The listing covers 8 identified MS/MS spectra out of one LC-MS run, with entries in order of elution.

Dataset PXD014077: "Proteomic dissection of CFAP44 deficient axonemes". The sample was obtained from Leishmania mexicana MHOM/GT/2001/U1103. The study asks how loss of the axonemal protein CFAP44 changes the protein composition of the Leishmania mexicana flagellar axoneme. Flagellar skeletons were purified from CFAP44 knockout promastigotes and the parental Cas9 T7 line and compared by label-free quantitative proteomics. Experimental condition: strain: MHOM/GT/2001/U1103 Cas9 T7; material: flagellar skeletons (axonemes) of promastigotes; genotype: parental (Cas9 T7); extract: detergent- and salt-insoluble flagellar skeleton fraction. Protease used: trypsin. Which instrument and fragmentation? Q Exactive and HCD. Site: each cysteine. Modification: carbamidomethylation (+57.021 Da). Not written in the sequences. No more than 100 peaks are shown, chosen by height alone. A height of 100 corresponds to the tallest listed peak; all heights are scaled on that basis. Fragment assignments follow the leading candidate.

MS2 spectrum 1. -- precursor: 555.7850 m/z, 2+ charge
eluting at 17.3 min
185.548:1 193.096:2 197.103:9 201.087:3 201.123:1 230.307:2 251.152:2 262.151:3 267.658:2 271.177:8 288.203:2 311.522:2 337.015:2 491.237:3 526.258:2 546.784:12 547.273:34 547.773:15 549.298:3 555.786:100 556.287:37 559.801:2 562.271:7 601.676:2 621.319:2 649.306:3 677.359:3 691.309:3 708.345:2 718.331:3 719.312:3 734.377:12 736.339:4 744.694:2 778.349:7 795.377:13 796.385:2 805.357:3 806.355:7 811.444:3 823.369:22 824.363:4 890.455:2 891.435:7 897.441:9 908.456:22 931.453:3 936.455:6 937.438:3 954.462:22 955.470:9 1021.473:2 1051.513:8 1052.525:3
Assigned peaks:
- 288.203: y2 +LR
- 549.298: y5 +SSS
- 677.359: y7 +GA
- 734.377: y8 +G
- 897.441: y9 +Y
- 954.462: y10 +G
- 491.237: b5
- 562.271: b6 +A
- 649.306: b7 +S
- 736.339: b8 +S
- 823.369: b9 +S
- 936.455: b10 +L
- 271.177: y2-NH3
- 937.438: y10-NH3
- 197.103: b2-NH3
- 718.331: b8-H2O
- 719.312: b8-NH3
- 805.357: b9-H2O
- 806.355: b9-NH3
- 708.345: a8
- 795.377: a9
- 908.456: a10
- 546.784: parent-H2O 2+
- 547.273: parent-NH3 2+
- 555.786: parent 2+
- 201.123: int(SL)
- 547.773: parent-NH3 2+ iso1
- 556.287: parent 2+ iso1
- 796.385: a9 iso1
- 955.470: y10 iso1
Candidate: RGYGGASSSLR
Estimated probability: 99%
Mods: none | Calculated mass: 1109.5578 Da | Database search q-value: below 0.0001 | Protein match: Uncharacterized protein (LMXM_25_2200, E9AXV4)

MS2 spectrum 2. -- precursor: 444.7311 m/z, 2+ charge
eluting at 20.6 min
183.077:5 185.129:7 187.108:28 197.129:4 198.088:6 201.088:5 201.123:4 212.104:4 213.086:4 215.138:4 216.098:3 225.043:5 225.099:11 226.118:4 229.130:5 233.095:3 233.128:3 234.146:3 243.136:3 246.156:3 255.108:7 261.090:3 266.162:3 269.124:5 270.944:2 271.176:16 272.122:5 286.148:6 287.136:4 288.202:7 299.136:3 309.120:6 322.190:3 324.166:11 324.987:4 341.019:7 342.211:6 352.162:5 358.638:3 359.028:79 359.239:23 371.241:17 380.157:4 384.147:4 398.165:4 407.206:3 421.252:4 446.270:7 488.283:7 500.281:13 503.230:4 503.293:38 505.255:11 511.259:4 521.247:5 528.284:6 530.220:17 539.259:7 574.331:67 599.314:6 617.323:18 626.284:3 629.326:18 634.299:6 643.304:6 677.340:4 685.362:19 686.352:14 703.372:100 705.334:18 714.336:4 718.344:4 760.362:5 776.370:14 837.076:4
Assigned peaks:
- 246.156: y2 +AR
- 359.239: y3 +L
- 488.283: y4 +E
- 286.148: b2 +RE
- 530.220: b4 +DE
- 643.304: b5 +L
- 714.336: b6 +A
- 229.130: y2-NH3
- 342.211: y3-NH3
- 269.124: b2-NH3
- 384.147: b3-NH3
Candidate: REDELAR
Estimated probability: 90%
Mods: none | Calculated mass: 887.4461 Da | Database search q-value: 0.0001 | Protein match: Uncharacterized protein (LMXM_28_1040, E9AZS1)

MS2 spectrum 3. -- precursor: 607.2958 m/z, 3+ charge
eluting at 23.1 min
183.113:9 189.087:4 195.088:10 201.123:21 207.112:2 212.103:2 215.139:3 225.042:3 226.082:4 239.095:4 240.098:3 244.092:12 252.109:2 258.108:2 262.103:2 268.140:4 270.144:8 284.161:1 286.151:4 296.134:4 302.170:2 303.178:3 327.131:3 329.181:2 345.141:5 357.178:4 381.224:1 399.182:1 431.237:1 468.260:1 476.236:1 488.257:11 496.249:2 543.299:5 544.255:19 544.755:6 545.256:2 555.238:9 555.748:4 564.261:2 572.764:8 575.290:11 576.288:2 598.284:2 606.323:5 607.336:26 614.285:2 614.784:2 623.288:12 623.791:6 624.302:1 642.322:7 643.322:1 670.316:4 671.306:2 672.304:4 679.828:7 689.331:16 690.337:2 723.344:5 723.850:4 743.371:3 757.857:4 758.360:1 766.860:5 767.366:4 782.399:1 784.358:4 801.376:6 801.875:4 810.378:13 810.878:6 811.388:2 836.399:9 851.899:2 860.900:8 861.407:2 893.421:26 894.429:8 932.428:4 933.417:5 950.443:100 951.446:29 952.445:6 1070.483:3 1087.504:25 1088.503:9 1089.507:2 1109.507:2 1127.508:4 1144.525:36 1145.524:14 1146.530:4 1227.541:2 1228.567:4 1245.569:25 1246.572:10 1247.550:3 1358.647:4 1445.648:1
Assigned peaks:
- 303.178: y2 +QR
- 431.237: y3 +Q
- 488.257: y4 +G
- 575.290: y5 +S
- 689.331: y6 +N
- 836.399: y7 +F
- 893.421: y8 +G
- 950.443: y9 +G
- 1087.504: y10 +H
- 544.255: y10 2+
- 1144.525: y11 +G
- 572.764: y11 2+
- 1358.647: y13 +LT
- 679.828: y13 2+
- 723.344: y14 2+ +S
- 766.860: y15 2+ +S
- 810.378: y16 2+ +S
- 860.900: y17 2+ +T
- 201.123: b2 +VT
- 1245.569: b13
- 623.288: b13 2+
- 286.151: y2-NH3
- 672.304: y6-NH3
- 932.428: y9-H2O
- 933.417: y9-NH3
- 1070.483: y10-NH3
- 1127.508: y11-NH3
- 757.857: y15-H2O 2+
- 801.376: y16-H2O 2+
- 851.899: y17-H2O 2+
- 183.113: b2-H2O
- 270.144: b3-H2O
- 357.178: b4-H2O
- 1228.567: b13-NH3
- 614.285: b13-H2O 2+
- 189.087: int(TS)
- 195.088: int(GH)
- 215.139: int(LT)
- 244.092: int(SSS-H2O)
- 252.109: int(GHG)
- 262.103: int(SSS)
- 284.161: int(SLT-H2O)
- 296.134: int(TGH)
- 302.170: int(SLT)
- 544.755: y10 2+ iso1
- 545.256: y10 2+ iso2
- 576.288: y5 iso1
- 614.784: b13-H2O 2+ iso1
- 623.791: b13 2+ iso1
- 690.337: y6 iso1
- 723.850: y14 2+ iso1
- 758.360: y15-H2O 2+ iso1
- 767.366: y15 2+ iso1
- 801.875: y16-H2O 2+ iso1
- 810.878: y16 2+ iso1
- 861.407: y17 2+ iso1
- 894.429: y8 iso1
- 951.446: y9 iso1
- 952.445: y9 iso2
- 1088.503: y10 iso1
- 1089.507: y10 iso2
- 1145.524: y11 iso1
- 1146.530: y11 iso2
- 1246.572: b13 iso1
Candidate: VTSSSLTGHGGFNSGQQR
Estimated probability: 99%
Mods: none | Calculated mass: 1818.8609 Da | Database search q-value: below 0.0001 | Protein match: Guanine nucleotide-binding protein-like 3 N-terminal domain-containing protein (LMXM_19_0240, E9ARX5)

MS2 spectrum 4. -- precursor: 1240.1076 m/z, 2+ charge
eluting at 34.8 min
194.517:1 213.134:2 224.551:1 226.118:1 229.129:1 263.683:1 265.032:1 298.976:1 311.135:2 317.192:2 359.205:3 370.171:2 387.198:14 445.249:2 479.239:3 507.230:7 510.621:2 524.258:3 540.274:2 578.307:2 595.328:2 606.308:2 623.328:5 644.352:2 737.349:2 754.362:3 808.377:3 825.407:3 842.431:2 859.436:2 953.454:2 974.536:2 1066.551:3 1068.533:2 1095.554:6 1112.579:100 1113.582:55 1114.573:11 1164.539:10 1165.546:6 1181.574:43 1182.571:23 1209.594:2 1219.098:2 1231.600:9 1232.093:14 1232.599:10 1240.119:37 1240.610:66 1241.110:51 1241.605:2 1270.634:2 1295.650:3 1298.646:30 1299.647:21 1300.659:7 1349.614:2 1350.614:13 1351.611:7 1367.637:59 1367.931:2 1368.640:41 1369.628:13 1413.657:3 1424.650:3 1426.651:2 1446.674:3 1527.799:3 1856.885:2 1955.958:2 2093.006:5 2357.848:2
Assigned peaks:
- 317.192: y3 +AAR
- 445.249: y4 +Q
- 644.352: y6 +AQ
- 859.436: y8 +NT
- 1112.579: y11 +GPV
- 1298.646: y13 +AD
- 1413.657: y14 +D
- 1856.885: y18
- 1955.958: y19 +V
- 2093.006: y20 +H
- 387.198: b3 +RTE
- 524.258: b4 +H
- 623.328: b5 +V
- 754.362: b6 +M
- 825.407: b7 +A
- 953.454: b8 +Q
- 1066.551: b9 +L
- 1181.574: b10 +D
- 1367.637: b12 +AD
- 1424.650: b13 +G
- 229.129: y2-NH3
- 1095.554: y11-NH3
- 1209.594: y12-H2O
- 370.171: b3-NH3
- 507.230: b4-NH3
- 606.308: b5-NH3
- 737.349: b6-NH3
- 808.377: b7-NH3
- 1164.539: b10-NH3
- 1349.614: b12-H2O
- 1350.614: b12-NH3
- 359.205: a3
- 595.328: a5
- 1231.600: parent-NH3 2+
- 1113.582: y11 iso1
- 1165.546: b10-NH3 iso1
- 1182.571: b10 iso1
- 1232.093: parent-NH3 2+ iso1
- 1232.599: parent-NH3 2+ iso2
- 1299.647: y13 iso1
- 1300.659: y13 iso2
- 1351.611: b12-NH3 iso1
- 1368.640: b12 iso1
Candidate: RTEHVMAQLDADGPVNTAQQAAR
Estimated probability: 99%
Mods: none | Calculated mass: 2478.2034 Da | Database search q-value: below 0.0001 | Protein match: Cilia- and flagella-associated protein 206 (LMXM_36_6030, E9AU38)

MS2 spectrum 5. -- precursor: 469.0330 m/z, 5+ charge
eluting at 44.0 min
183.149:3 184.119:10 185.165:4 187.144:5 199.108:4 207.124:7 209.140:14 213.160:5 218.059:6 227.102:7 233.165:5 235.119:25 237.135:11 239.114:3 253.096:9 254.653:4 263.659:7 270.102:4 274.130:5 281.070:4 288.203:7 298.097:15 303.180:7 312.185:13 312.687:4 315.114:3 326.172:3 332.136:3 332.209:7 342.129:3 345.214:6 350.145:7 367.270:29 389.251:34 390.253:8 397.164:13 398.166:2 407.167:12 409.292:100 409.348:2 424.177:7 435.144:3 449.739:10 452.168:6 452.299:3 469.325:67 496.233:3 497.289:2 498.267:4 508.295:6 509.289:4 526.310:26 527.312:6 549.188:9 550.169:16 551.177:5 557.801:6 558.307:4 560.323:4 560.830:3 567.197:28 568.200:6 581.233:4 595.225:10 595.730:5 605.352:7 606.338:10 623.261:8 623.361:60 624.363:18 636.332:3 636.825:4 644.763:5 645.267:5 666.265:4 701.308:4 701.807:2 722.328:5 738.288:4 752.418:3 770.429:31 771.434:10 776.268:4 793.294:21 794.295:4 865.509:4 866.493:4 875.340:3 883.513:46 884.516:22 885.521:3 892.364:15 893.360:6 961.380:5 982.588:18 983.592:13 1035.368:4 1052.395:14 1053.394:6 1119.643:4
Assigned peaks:
- 288.203: y2 +LR
- 389.251: y3 +T
- 526.310: y4 +H
- 263.659: y4 2+
- 623.361: y5 +P
- 312.185: y5 2+
- 770.429: y6 +F
- 883.513: y7 +L
- 982.588: y8 +V
- 1119.643: y9 +H
- 560.323: y9 2+
- 508.295: y4-H2O
- 254.653: y4-H2O 2+
- 605.352: y5-H2O
- 606.338: y5-NH3
- 303.180: y5-H2O 2+
- 752.418: y6-H2O
- 865.509: y7-H2O
- 866.493: y7-NH3
- 315.114: int(CGP)
- 326.172: int(PEV)
- 342.129: int(DPE)
- 350.145: int(PHD)
- 397.164: int(VCH)
- 407.167: int(GPHD)
- 452.168: int(CGPH)
- 496.233: int(VCHV)
- 497.289: int(HVLF)
- 623.261: int(PEVCH)
- 722.328: int(PEVCHV)
- 312.687: y5 2+ iso1
- 390.253: y3 iso1
- 398.166: int(VCH) iso1
- 527.312: y4 iso1
- 560.830: y9 2+ iso1
- 624.363: y5 iso1
- 771.434: y6 iso1
- 884.516: y7 iso1
- 885.521: y7 iso2
- 983.592: y8 iso1
Candidate: AVCGPHDPEVCHVLFPHTLR
Estimated probability: 90%
Mods: only the fixed ones | Calculated mass: 2340.1256 Da | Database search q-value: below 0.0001 | Protein match: Nucleoside diphosphate kinase (LMXM_34_3870, E9B6R5)

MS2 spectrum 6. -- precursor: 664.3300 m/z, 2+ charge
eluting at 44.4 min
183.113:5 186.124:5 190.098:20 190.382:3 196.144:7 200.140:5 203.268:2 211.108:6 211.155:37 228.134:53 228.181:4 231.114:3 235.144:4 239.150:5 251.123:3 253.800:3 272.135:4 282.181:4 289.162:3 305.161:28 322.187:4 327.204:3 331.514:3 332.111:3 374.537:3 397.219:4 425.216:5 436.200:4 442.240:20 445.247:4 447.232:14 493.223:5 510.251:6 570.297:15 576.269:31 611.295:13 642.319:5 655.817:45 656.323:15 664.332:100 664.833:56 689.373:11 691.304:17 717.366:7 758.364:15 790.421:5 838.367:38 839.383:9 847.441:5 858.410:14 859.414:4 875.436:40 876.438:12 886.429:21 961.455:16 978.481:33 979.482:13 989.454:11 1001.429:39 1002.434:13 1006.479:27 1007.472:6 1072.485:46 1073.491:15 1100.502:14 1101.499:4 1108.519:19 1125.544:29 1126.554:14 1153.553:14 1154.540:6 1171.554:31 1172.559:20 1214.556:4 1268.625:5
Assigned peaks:
- 322.187: y2 +FR
- 510.251: y4 +GM
- 611.295: y5 +T
- 758.364: y6 +F
- 886.429: y7 +Q
- 1072.485: y9 +GE
- 1171.554: y10 +V
- 442.240: b4
- 570.297: b5 +Q
- 717.366: b6 +F
- 875.436: b8 +TG
- 1006.479: b9 +M
- 1153.553: b10 +F
- 305.161: y2-NH3
- 436.200: y3-NH3
- 493.223: y4-NH3
- 239.150: b2-NH3
- 425.216: b4-NH3
- 858.410: b8-NH3
- 989.454: b9-NH3
- 228.181: a2
- 689.373: a6
- 847.441: a8
- 978.481: a9
- 1125.544: a10
- 655.817: parent-NH3 2+
- 664.332: parent 2+
- 656.323: parent-NH3 2+ iso1
- 664.833: parent 2+ iso1
- 859.414: b8-NH3 iso1
- 876.438: b8 iso1
- 979.482: a9 iso1
- 1073.491: y9 iso1
- 1126.554: a10 iso1
- 1172.559: y10 iso1
Candidate: RVGEQFTGMFR
Estimated probability: 99%
Mods: none | Calculated mass: 1326.6503 Da | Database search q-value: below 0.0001
Likely interfering peptide: INVYFDESAGGR (2+, m/z 664.32): b2 228.134, y3 289.162, b3 327.204, y5 447.232, y6 576.269, y8 838.367, y9 1001.429, y10 1100.502

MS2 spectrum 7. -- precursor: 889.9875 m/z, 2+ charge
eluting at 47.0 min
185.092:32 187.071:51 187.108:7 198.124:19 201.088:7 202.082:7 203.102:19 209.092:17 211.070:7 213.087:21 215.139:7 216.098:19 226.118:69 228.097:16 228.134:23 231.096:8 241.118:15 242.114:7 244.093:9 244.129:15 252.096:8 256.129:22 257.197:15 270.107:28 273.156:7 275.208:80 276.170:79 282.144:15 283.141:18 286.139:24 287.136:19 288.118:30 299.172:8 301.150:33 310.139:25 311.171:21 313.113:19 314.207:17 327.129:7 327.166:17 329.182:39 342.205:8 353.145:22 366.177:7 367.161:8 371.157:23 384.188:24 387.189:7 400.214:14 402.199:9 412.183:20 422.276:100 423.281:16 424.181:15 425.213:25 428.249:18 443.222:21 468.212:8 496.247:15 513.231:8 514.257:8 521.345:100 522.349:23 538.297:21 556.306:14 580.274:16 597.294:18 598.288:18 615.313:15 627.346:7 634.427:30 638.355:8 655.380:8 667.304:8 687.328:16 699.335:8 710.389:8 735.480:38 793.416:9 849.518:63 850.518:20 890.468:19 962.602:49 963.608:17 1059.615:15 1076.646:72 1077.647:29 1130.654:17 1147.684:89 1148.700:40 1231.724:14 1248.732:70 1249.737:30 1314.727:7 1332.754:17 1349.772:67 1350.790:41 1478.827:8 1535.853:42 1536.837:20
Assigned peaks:
- 275.208: y2 +KK
- 422.276: y3 +F
- 521.345: y4 +V
- 634.427: y5 +I
- 735.480: y6 +T
- 849.518: y7 +N
- 962.602: y8 +L
- 1076.646: y9 +N
- 1147.684: y10 +A
- 1248.732: y11 +T
- 1349.772: y12 +T
- 1478.827: y13 +E
- 1535.853: y14 +G
- 244.129: b3 +GSV
- 301.150: b4 +G
- 257.197: y2-H2O
- 1059.615: y9-NH3
- 1130.654: y10-NH3
- 1332.754: y12-NH3
- 226.118: b3-H2O
- 283.141: b4-H2O
- 412.183: b5-H2O
- 513.231: b6-H2O
- 273.156: a4
- 185.092: int(TT-H2O)
- 187.071: int(GE)
- 187.108: int(SV)
- 203.102: int(TT)
- 213.087: int(ET-H2O)
- 215.139: int(TI)
- 216.098: int(NT)
- 228.134: int(NL)
- 231.096: int(ET)
- 270.107: int(GET-H2O)
- 276.170: int(FK)
- 286.139: int(VGE)
- 287.136: int(TAN)
- 288.118: int(GET)
- 299.172: int(ANL)
- 311.171: int(LNT-H2O)
- 314.207: int(TIV)
- 329.182: int(LNT)
- 387.189: int(VGET)
- 428.249: int(NTIV)
- 443.222: int(NLNT)
- 423.281: y3 iso1
- 522.349: y4 iso1
- 850.518: y7 iso1
- 963.608: y8 iso1
- 1077.647: y9 iso1
- 1249.737: y11 iso1
Candidate: GSVGETTANLNTIVFKK
Estimated probability: 99%
Mods: none | Calculated mass: 1777.9574 Da | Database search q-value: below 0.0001 | Protein match: Mitochondrial carrier protein (LMXM_02_0670, E9AJM9)

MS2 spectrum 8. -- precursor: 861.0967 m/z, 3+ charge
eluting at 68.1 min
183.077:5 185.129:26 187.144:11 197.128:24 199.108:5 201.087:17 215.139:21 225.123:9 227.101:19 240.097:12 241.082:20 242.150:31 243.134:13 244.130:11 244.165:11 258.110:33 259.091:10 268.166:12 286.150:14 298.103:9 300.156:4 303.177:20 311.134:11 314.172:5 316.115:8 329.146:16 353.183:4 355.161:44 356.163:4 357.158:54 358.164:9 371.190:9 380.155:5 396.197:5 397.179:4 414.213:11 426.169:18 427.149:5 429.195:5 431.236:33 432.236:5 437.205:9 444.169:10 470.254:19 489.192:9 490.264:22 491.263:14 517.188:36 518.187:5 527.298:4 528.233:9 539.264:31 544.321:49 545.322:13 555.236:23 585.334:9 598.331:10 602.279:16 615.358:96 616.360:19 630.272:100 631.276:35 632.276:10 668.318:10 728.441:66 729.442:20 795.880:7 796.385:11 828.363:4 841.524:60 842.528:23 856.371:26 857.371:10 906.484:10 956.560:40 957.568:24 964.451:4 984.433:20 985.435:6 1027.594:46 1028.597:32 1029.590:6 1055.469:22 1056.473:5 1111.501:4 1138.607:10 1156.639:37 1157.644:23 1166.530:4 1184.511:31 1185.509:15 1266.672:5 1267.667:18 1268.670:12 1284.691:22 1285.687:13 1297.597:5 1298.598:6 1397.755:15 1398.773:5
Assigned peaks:
- 303.177: y2 +QR
- 431.236: y3 +Q
- 544.321: y4 +L
- 615.358: y5 +A
- 728.441: y6 +L
- 841.524: y7 +L
- 956.560: y8 +D
- 1027.594: y9 +A
- 1156.639: y10 +E
- 1284.691: y11 +Q
- 1397.755: y12 +L
- 357.158: b3 +CPV
- 517.188: b4 +C
- 630.272: b5 +I
- 856.371: b7 +PE
- 984.433: b8 +Q
- 1055.469: b9 +A
- 1184.511: b10 +E
- 1297.597: b11 +L
- 286.150: y2-NH3
- 414.213: y3-NH3
- 527.298: y4-NH3
- 598.331: y5-NH3
- 1138.607: y10-H2O
- 1266.672: y11-H2O
- 1267.667: y11-NH3
- 489.192: a4
- 602.279: a5
- 183.077: int(AE-H2O)
- 185.129: int(LA)
- 197.128: int(PV)
- 199.108: int(PE-CO)
- 201.087: int(AE)
- 215.139: int(EL-CO)
- 225.123: int(EL-H2O)
- 227.101: int(PE)
- 240.097: int(EQ-H2O)
- 242.150: int(LQ)
- 243.134: int(EL)
- 258.110: int(EQ)
- 298.103: int(EAD-H2O)
- 300.156: int(ADL)
- 311.134: int(EQA-H2O)
- 314.172: int(AEL)
- 316.115: int(EAD)
- 329.146: int(EQA)
- 353.183: int(ELQ-H2O)
- 355.161: int(PEQ)
- 371.190: int(ELQ)
- 429.195: int(EADL)
- 356.163: int(PEQ) iso1
- 358.164: b3 iso1
- 432.236: y3 iso1
- 518.187: b4 iso1
- 545.322: y4 iso1
- 616.360: y5 iso1
- 631.276: b5 iso1
- 632.276: b5 iso2
- 729.442: y6 iso1
- 842.528: y7 iso1
- 857.371: b7 iso1
- 957.568: y8 iso1
- 985.435: b8 iso1
- 1028.597: y9 iso1
- 1056.473: b9 iso1
- 1157.644: y10 iso1
- 1185.509: b10 iso1
- 1268.670: y11-NH3 iso1
- 1285.687: y11 iso1
- 1298.598: b11 iso1
Candidate: CPVCIPEQAELQEADLLALQQR
Estimated probability: 99%
Mods: only the fixed ones | Calculated mass: 2580.2676 Da | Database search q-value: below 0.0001 | Protein match: Uncharacterized protein (LMXM_31_0380, E9B2F9)